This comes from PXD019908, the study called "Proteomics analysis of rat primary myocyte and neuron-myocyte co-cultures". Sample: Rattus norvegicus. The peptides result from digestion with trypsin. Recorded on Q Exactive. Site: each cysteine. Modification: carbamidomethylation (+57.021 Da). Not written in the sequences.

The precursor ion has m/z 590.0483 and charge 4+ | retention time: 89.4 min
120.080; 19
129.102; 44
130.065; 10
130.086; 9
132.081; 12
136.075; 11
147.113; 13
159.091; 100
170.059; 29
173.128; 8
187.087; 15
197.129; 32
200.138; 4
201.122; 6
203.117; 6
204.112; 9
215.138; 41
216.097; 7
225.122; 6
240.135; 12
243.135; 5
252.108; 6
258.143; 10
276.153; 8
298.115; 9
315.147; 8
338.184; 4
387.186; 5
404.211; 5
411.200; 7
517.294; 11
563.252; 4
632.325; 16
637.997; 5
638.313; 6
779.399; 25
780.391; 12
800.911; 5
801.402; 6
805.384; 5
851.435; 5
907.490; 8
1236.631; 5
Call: ELWQSIHNLEAEKFDLQEK
Confidence: 99%
Could also be: n/a
Molecular formula: C106H161N27O34
Calculated monoisotopic mass: 2356.1699 Da
Intensity explained: 67%
Bonds covered: 10 of 18
Source protein: Troponin T, cardiac muscle (Tnnt2, P50753)
Organism: Rattus norvegicus
Residues whose order the peaks leave open: E1-L2, W3-I6, H7-L9, E10-E12
Fragment matches: 120.080 imm. F; 129.102 y1-H2O; 130.086 y1-NH3; 147.113 y1; 159.091 imm. W; 173.128 internal SI-CO; 201.122 internal SI; 215.138 a2; 216.097 internal QS; 225.122 b2-H2O; 243.135 b2; 252.108 internal HN; 258.143 y2-H2O; 276.153 y2; 315.147 internal WQ; 338.184 internal SIH; 387.186 y3-NH3; 404.211 y3; 411.200 b3-H2O; 517.294 y4; 632.325 y5; 779.399 y6; 800.911 y13^2; 907.490 y7; 1236.631 y10